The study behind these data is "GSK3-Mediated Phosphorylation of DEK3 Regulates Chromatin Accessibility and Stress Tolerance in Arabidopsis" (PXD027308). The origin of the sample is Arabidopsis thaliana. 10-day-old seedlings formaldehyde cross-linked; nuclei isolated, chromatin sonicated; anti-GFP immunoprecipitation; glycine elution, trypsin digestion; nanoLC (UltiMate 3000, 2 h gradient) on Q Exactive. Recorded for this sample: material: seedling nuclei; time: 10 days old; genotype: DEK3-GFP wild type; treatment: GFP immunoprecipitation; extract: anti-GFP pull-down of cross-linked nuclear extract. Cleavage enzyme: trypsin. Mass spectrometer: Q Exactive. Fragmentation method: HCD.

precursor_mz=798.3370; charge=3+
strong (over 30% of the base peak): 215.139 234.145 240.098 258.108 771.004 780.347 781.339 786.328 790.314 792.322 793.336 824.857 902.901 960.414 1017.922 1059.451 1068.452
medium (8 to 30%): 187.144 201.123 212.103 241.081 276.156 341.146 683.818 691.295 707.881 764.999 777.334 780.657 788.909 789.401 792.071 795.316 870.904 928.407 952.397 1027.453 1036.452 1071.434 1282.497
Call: EQTDDGVSVEDTVM[+15.9949]KENVESK with a calcium ion in place of two protons (+37.947 Da); the site is not settled
ID confidence: low
Ion assignments: 201.12 (internal TV); 234.15 (y2); 240.10 (b2-H2O); 241.08 (b2-NH3); 258.11 (b2); 341.15 (b3-H2O); 781.34 (y13^2); 824.86 (y14^2); 870.90 (y16-CH4SO^2); 902.90 (y16^2); 960.41 (y17^2); 1017.92 (y18^2); 1036.45 (y19-CH4SO^2); 1059.45 (y19-H2O^2); 1068.45 (y19^2); 1071.43 (b19-H2O^2)